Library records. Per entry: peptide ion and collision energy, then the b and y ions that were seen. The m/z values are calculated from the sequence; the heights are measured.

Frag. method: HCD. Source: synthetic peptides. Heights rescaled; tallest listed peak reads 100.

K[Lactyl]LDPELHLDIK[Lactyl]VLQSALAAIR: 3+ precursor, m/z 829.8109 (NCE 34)
175.1190 → 23 [y1]
288.2030 → 3 [y2]
314.2074 → 29 [b2]
359.2401 → 10 [y3]
429.2344 → 44 [b3]
430.2773 → 21 [y4]
453.2400 → 4 [b7^2]
509.7820 → 4 [b8^2]
543.3613 → 25 [y5]
567.2955 → 16 [b9^2]
614.3984 → 32 [y6]
623.8375 → 4 [b10^2]
655.3297 → 5 [b5]
701.4304 → 85 [y7]
723.8956 → 18 [b11^2]
768.4138 → 9 [b6]
773.4298 → 4 [b12^2]
829.4890 → 100 [y8]
860.5094 → 9 [y15^2]
905.4727 → 14 [b7]
942.5731 → 91 [y9]
1018.5568 → 29 [b8]
1030.0991 → 12 [y18^2]
1041.6415 → 46 [y10]
1087.6127 → 11 [y19^2]
1133.5837 → 46 [b9]
1241.7576 → 20 [y11]
1246.6677 → 46 [b10]
1354.8417 → 10 [y12]
1446.7838 → 15 [b11]
1469.8687 → 26 [y13]
1545.8523 → 10 [b12]
1582.9526 → 12 [y14]
1658.9364 → 3 [b13]
1720.0116 → 6 [y15]

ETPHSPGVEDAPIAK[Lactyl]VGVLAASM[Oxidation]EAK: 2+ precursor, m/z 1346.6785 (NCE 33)
218.1499 → 46 [y2]
465.2092 → 43 [b4]
552.2413 → 100 [b5]
652.2971 → 69 [y6]
723.3342 → 52 [y7]
836.4182 → 53 [y8]
992.5081 → 75 [y10]
1091.5765 → 59 [y11]
1120.4906 → 39 [b11]
1231.6334 → 68 [y24^2]
1362.7297 → 39 [y13]
1572.8666 → 72 [y15]
1643.9037 → 50 [y16]

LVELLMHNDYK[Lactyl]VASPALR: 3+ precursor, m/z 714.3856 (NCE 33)
175.1190 → 18 [y1]
213.1598 → 27 [b2]
228.6501 → 5 [y4^2]
272.1661 → 2 [y5^2]
288.2030 → 3 [y2]
342.2024 → 14 [b3]
357.2189 → 1 [y7^2]
359.2401 → 3 [y3]
455.2864 → 7 [b4]
456.2929 → 36 [y4]
543.3250 → 46 [y5]
568.3705 → 3 [b5]
614.3621 → 100 [y6]
699.4109 → 2 [b6]
713.4304 → 78 [y7]
721.8730 → 14 [y12^2]
787.3932 → 6 [y13^2]
836.4698 → 4 [b7]
843.9352 → 4 [y14^2]
891.9584 → 1 [b15^2]
900.4773 → 5 [y15^2]
913.5466 → 22 [y8]
950.5128 → 4 [b8]
964.9986 → 15 [y16^2]
1014.5328 → 5 [y17^2]
1065.5398 → 17 [b9]
1076.6099 → 8 [y9]
1191.6368 → 10 [y10]
1228.6030 → 27 [b10]
1305.6797 → 23 [y11]
1428.7191 → 10 [b11]
1442.7386 → 8 [y12]
1527.7876 → 1 [b12]
1573.7792 → 4 [y13]

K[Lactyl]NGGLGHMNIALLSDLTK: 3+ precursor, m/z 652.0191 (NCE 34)
147.1128 → 44 [y1]
248.1605 → 67 [y2]
315.1663 → 56 [b2]
361.2445 → 41 [y3]
368.6905 → 25 [b7^2]
372.1878 → 10 [b3]
429.2092 → 6 [b4]
434.2107 → 11 [b8^2]
476.2715 → 24 [y4]
491.2322 → 55 [b9^2]
547.7742 → 13 [b10^2]
563.3035 → 67 [y5]
583.2928 → 17 [b11^2]
599.3148 → 8 [b6]
639.8348 → 5 [b12^2]
676.3876 → 79 [y6]
678.3712 → 17 [y12^2]
706.8820 → 9 [y13^2]
736.3737 → 21 [b7]
789.4716 → 68 [y7]
791.9347 → 6 [y15^2]
820.4454 → 48 [y16^2]
860.5088 → 100 [y8]
867.4141 → 8 [b8]
877.4669 → 23 [y17^2]
973.5928 → 31 [y9]
981.4571 → 21 [b9]
1087.6357 → 53 [y10]
1094.5411 → 4 [b10]
1165.5782 → 14 [b11]
1218.6763 → 44 [y11]
1278.6624 → 9 [b12]
1412.7566 → 9 [y13]

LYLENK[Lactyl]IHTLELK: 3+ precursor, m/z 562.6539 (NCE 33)
147.1128 → 53 [y1]
260.1969 → 82 [y2]
277.1547 → 84 [b2]
370.7187 → 4 [y6^2]
389.2395 → 12 [y3]
390.2387 → 7 [b3]
502.3235 → 19 [y4]
519.2813 → 2 [b4]
527.3188 → 8 [y8^2]
584.3402 → 40 [y9^2]
603.3712 → 40 [y5]
648.8615 → 33 [y10^2]
649.3611 → 28 [b10^2]
705.4036 → 82 [y11^2]
713.8824 → 7 [b11^2]
740.4301 → 100 [y6]
770.4245 → 1 [b12^2]
786.9352 → 19 [y12^2]
833.4404 → 1 [b6]
853.5142 → 56 [y7]
1053.6302 → 17 [y8]
1167.6732 → 34 [y9]
1296.7158 → 19 [y10]
1297.7151 → 15 [b10]
1426.7577 → 2 [b11]

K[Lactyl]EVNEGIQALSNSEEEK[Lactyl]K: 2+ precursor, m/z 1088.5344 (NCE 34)
147.1128 → 18 [y1]
330.1660 → 85 [b2]
347.2289 → 51 [y2]
429.2344 → 39 [b3]
672.3199 → 34 [b5]
1022.4637 → 100 [y8]
1135.5477 → 40 [y9]
1206.5848 → 36 [y10]

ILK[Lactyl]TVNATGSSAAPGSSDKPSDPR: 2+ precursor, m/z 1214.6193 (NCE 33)
175.1190 → 11 [y1]
227.1754 → 2 [b2]
272.1717 → 100 [y2]
427.2915 → 7 [b3]
528.3392 → 3 [b4]
571.2834 → 3 [y5]
699.3784 → 9 [y6]
812.4876 → 4 [b7]
1142.5437 → 9 [y11]
1515.7034 → 4 [y16]